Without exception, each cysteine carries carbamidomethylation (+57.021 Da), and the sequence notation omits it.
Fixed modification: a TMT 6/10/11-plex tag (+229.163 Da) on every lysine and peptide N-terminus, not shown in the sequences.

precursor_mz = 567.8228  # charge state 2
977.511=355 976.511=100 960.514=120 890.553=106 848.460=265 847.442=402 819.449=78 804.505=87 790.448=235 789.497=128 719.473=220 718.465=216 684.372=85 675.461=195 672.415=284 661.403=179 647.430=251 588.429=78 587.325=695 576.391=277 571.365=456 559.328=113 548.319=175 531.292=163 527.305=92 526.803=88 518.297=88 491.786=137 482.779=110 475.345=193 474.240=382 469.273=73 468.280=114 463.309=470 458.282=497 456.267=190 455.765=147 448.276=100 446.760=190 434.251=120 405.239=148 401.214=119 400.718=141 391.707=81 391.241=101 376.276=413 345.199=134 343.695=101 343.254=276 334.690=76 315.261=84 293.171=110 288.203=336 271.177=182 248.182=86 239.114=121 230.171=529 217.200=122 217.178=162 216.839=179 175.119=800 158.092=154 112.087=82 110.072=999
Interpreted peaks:
* 175.119 = y1
* 288.203 = y2
* 548.319 = y4
* 661.403 = y5
* 790.448 = y6
* 345.199 = b1
* 474.240 = b2
* 587.325 = b3
* 684.372 = b4
* 847.442 = b5
* 960.514 = b6
* 158.092 = y1-NH3
* 271.177 = y2-NH3
* 531.292 = y4-NH3
* 559.328 = a3
* 819.449 = a5
* 112.087 = imm(R-NH3)
* 230.171 = intact tag
Peptide: DEIPYLR, 55%; else DELPYLR, 40%
Apparently also in the isolation window: LLDTHTAAALSK, 3+, precursor 567.01. Ions: y1 376.276, y2 463.309, b3 571.365, y3 576.391, y4 647.430, b4 672.415, y5 718.465, y7 890.553

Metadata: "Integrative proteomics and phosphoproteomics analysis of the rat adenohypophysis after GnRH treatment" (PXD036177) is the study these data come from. Sampled organism(s): Rattus norvegicus. Sample details: material: adenohypophysis; multiplexed conditions: negative control and GnRH (gonadorelin) treated. Digestion enzyme: trypsin. Instrument = Q Exactive HF; fragmentation = HCD.